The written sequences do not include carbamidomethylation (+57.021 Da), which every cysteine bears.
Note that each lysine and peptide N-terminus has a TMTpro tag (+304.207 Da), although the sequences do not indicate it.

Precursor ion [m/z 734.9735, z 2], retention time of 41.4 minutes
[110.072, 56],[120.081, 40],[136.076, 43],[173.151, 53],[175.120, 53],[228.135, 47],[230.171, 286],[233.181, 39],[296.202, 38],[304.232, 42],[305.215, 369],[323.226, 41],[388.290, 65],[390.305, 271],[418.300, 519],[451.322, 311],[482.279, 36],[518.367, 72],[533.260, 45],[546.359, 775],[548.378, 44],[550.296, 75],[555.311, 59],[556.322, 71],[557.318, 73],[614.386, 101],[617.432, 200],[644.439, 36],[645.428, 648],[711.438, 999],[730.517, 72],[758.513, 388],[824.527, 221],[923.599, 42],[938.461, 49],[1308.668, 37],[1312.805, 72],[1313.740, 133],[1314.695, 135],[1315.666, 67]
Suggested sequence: IQVLPYK [99%]
Modified residues: only the fixed ones
Formula: C58[13C]14H119N11[15N]4O16
Monoisotopic mass: 1467.9310 Da
Mass error: +1.0 ppm
Bond coverage: 6 of 6
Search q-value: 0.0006
Protein match: Xaa-Pro aminopeptidase 1 (Xpnpep1, Q6P1B1)
Position in protein: 263-269
Measured neutral mass: 1467.932 Da
Order not shown by the fragments: none
Fragment annotation:
* 136.076 = immonium Y
* 228.135 = int QV
* 305.215 = intact tag
* 390.305 = a(1)
* 418.300 = b(1)
* 451.322 = y(1)
* 518.367 = a(2)
* 546.359 = b(2)
* 614.386 = y(2)
* 617.432 = a(3)
* 645.428 = b(3)
* 711.438 = y(3)
* 730.517 = a(4)
* 758.513 = b(4)
* 824.527 = y(4)
* 923.599 = y(5)

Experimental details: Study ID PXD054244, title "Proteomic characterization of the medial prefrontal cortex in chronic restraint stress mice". The analysed material came from Mus musculus. Sample conditions: material: medial prefrontal cortex. Digestion of the proteins employed trypsin. MS instrument: Orbitrap Fusion Lumos.